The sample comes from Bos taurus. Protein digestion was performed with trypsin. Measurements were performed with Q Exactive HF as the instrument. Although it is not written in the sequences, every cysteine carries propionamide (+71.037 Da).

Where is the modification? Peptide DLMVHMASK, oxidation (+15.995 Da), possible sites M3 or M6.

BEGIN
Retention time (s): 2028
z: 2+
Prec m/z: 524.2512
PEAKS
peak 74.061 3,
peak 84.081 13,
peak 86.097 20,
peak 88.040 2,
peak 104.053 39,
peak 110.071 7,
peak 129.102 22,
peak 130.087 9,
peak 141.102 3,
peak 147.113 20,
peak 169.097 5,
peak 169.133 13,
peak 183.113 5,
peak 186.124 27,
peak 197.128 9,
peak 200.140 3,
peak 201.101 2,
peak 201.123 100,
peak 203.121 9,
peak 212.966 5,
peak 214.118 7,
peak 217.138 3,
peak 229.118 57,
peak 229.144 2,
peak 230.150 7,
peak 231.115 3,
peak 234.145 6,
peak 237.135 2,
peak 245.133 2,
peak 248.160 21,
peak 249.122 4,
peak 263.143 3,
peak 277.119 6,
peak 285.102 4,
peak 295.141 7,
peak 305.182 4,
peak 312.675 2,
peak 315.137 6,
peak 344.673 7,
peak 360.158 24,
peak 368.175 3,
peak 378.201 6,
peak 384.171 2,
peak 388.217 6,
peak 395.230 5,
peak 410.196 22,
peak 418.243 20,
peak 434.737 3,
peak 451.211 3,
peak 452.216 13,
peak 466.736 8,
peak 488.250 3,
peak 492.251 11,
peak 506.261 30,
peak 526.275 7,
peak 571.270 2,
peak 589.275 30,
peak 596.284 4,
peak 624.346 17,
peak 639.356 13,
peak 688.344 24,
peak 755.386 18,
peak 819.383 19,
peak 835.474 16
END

The ion evidence from b3 at 360.158, y5 at 589.275 and y6 at 688.344 matches a modified M6 and not a modification on M3. Answer: M6 (DLMVHM(ox)ASK).

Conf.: very high, 99%
What each peak is: imm. K-NH3 = 84.081; imm. L/I = 86.097; a1 = 88.040; imm. M = 104.053; imm. H = 110.071; y1-H2O = 129.102; y1-NH3 = 130.087; y1 = 147.113; a2 = 201.123; MV-CO internal = 203.121; LM-CO internal = 217.138; b2 = 229.118; MV internal = 231.115; y2 = 234.145; VH internal = 237.135; LM internal = 245.133; y5-CH4SO++ = 263.143; HM(ox) internal = 285.102; y5++ = 295.141; y3 = 305.182; y6-CH4SO++ = 312.675; y6++ = 344.673; b3 = 360.158; MVH internal = 368.175; VHM(ox) internal = 384.171; y4-CH4SO = 388.217; y7++ = 410.196; y8-CH4SO++ = 434.737; y4 = 452.216; y8++ = 466.736; precursor-CH4SO++ = 492.251; y5-H2O = 571.270; y5 = 589.275; b5 = 596.284; y6-CH4SO = 624.346; y6 = 688.344; y7-CH4SO = 755.386; y7 = 819.383